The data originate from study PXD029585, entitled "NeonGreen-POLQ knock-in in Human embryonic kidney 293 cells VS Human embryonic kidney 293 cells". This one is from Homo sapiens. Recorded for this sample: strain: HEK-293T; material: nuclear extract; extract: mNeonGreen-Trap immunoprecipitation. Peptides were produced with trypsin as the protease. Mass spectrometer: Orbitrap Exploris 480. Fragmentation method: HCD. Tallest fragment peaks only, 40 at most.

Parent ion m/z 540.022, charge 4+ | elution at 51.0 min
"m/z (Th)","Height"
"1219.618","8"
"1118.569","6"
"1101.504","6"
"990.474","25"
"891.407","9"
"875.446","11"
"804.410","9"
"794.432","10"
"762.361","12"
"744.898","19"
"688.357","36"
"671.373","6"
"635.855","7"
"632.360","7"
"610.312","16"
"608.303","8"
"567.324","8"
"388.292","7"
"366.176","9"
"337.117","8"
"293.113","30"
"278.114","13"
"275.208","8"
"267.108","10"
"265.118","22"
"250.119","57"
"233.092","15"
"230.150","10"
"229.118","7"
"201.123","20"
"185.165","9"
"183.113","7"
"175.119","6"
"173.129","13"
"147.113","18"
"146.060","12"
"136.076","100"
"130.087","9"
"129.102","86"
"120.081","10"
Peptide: NYYEVLGVTKDAGDEDLKK [0.99]
Monoisotopic mass: 2156.0637 Da
Matched intensity: 80%
Backbone bonds with an ion: 13 of 18
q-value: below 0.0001
Fragment ions:
147.113: y1
275.208: y2
388.292: y3
632.360: y5
804.410: y7
875.446: y8
990.474: y9
1118.569: y10
1219.618: y11
610.312: y11^2
688.357: y13^2
744.898: y14^2
794.432: y15^2
278.114: b2
129.102: y1-H2O
130.087: y1-NH3
250.119: a2
173.129: int VT-CO
183.113: int VT-H2O
201.123: int VT
229.118: int EV
230.150: int TK
265.118: int YE-CO
293.113: int YE
136.076: Y immonium
Probably co-isolated: EHVLELENSKGPSLASLEGEEDKGK [z=5] - b2 267.108, b3 366.176, b5 608.303, y7 762.361, y8 891.407